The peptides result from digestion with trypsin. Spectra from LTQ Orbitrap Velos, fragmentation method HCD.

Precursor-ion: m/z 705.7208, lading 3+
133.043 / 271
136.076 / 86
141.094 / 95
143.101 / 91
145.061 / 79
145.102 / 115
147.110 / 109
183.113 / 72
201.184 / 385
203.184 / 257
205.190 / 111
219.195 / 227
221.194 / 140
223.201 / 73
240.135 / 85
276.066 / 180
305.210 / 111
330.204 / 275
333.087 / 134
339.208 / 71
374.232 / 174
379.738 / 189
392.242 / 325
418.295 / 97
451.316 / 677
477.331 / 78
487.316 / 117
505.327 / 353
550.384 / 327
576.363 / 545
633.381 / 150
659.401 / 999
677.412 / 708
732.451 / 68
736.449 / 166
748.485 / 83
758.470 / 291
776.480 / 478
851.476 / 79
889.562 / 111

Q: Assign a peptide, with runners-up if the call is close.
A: [iTRAQ8plex]-SLATVLSGAC[Carbamidomethyl]DGEVK[iTRAQ8plex] (prob. 0.99)

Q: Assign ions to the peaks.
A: 133.043 is imm C(cam), 145.061 is SG internal, 276.066 is C[Carbamidomethyl]D internal, 305.210 is whole tag, 333.087 is C[Carbamidomethyl]DG internal, 392.242 is b1, 451.316 is y1, 477.331 is a2, 487.316 is b2-H2O, 505.327 is b2, 550.384 is y2, 576.363 is b3, 659.401 is b4-H2O, 677.412 is b4, 736.449 is y4, 748.485 is a5, 758.470 is b5-H2O, 776.480 is b5, 851.476 is y5, 889.562 is b6

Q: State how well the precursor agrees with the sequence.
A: Against the calculated m/z of 705.7240, the error is -4.6 ppm.

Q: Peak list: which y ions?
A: y1, y2, y4 and y5.